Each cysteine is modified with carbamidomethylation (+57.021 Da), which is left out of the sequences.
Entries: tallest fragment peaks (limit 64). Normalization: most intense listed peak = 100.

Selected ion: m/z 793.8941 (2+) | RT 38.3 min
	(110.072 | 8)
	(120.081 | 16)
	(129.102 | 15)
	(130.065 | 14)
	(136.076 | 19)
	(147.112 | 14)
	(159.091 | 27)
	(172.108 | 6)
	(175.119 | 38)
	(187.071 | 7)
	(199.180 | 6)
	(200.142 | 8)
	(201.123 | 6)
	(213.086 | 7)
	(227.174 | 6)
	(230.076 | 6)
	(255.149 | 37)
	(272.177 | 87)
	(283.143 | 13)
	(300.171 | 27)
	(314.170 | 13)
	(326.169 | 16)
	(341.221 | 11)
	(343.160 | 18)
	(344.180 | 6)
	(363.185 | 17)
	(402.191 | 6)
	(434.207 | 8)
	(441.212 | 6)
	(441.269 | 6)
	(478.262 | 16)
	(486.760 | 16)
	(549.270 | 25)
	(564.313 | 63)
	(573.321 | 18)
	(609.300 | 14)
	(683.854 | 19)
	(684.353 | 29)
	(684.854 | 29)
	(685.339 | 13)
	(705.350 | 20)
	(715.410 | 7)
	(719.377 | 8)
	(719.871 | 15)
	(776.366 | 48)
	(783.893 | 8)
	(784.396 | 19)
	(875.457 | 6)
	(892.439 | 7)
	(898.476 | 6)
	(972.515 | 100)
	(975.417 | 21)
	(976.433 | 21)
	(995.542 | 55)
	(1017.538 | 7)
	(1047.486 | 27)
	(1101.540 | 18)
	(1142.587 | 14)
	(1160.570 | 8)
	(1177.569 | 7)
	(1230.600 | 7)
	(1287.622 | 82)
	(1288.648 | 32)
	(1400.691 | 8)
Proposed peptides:
1. WLGEEPVAGVWSEK [0.99]
Mods: none | Precursor mass error: -2.5 ppm | Protein: Glutamate-rich WD repeat-containing protein 1 (GRWD1, Q9BQ67) | Residues: 159-172 | Taxon: Homo sapiens | Order taken from the database: V7-A8, G9-V10, S12-E13
Fragment assignments: [(129.102, "y_1-H2O"), (147.112, "y_1"), (159.091, "immonium W"), (272.177, "a_2"), (300.171, "b_2"), (326.169, "int EPV"), (363.185, "y_3"), (486.760, "y_9++"), (549.270, "y_4"), (705.350, "y_6"), (875.457, "y_8"), (972.515, "y_9"), (1101.540, "y_10"), (1230.600, "y_11"), (1287.622, "y_12"), (1400.691, "y_13")]

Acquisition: Sampled organism(s): Homo sapiens. Recorded for this sample: run type: fraction series; strain: MHCC97H; material: cells; health: hepatocellular carcinoma; method: Q Exactive, data-dependent LC-MS/MS; fraction: fraction 6. The technique used to fragment the peptides was HCD.